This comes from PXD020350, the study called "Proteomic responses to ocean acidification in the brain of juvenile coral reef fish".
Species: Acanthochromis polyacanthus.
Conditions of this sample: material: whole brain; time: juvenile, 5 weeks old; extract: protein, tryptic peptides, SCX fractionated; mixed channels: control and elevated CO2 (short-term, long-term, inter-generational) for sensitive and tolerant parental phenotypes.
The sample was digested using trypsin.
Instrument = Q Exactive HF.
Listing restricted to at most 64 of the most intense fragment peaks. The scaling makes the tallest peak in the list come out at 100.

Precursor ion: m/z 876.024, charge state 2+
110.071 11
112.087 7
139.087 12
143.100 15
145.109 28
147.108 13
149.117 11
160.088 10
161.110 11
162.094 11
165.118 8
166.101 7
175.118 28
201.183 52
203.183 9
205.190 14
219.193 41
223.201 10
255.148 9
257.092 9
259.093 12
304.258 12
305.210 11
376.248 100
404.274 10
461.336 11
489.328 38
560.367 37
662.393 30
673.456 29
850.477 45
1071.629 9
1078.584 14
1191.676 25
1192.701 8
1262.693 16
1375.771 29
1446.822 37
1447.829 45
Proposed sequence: [iTRAQ8plex]-ALALIDSTPPPVPR
Confidence: 99%
Alternatives: -
Formula: C73[13C]7H135N20[15N]O22; Monoisotopic mass: 1750.0296 Da; Backbone bonds with an ion: 7 of 13; Residues the ladder does not order: I5-D6, S7-T8, P9-P13
Interpreted peaks: imm R-NH3 112.087, y_1+ 175.118, y_2-NH3+ 255.148, intact tag 305.210, b_1+ 376.248, a_2+ 461.336, b_2+ 489.328, b_3+ 560.367, y_6+ 662.393, b_4+ 673.456, y_8+ 850.477, b_8-H2O+ 1071.629, y_10+ 1078.584, y_11+ 1191.676, y_12+ 1262.693, y_13+ 1375.771